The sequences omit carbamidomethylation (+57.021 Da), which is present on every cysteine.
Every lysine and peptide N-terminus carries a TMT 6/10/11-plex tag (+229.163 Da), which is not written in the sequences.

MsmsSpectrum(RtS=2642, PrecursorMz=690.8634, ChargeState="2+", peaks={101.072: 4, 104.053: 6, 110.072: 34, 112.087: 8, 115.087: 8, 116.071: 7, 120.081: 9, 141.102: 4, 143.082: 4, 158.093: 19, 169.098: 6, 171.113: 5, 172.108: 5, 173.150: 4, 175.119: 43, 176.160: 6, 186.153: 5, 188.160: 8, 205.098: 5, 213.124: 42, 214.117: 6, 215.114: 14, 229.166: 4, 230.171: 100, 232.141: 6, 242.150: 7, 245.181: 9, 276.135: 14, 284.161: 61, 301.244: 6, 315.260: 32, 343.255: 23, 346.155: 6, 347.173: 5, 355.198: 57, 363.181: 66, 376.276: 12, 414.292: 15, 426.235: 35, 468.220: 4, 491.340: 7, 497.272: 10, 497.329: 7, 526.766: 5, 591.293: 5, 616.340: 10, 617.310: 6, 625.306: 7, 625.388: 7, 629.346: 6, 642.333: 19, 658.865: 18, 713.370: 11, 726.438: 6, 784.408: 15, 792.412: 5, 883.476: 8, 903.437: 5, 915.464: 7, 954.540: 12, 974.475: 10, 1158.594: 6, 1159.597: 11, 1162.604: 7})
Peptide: IAM[Oxidation]QTLDMGR
Assignment confidence: very high
Calculated mass: 1379.7104 Da | Precursor error: +1.3 ppm | Intensity explained: 43% | Source protein: Short-chain specific acyl-CoA dehydrogenase, mitochondrial (Acads, Q07417) | Precursor neutral mass: 1379.712 Da
Labelled peaks: imm Q at 101.072 | imm M at 104.053 | imm R-NH3 at 112.087 | y1-NH3 at 158.093 | y1 at 175.119 | y2-NH3 at 215.114 | tag ion at 230.171 | y2 at 232.141 | a1 at 315.260 | b1 at 343.255 | y3-NH3 at 346.155 | y3 at 363.181 | b2 at 414.292 | b3-CH4SO at 497.329 | y5 at 591.293 | b4-CH4SO at 625.388 | precursor-CH4SO++ at 658.865 | b5-CH4SO at 726.438 | y8-CH4SO at 903.437 | y9-CH4SO at 974.475

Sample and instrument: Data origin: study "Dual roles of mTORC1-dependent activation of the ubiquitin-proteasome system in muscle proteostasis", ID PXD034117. This sample is of Mus musculus origin. Digestion of the proteins employed trypsin. The measurements were made on Q Exactive HF.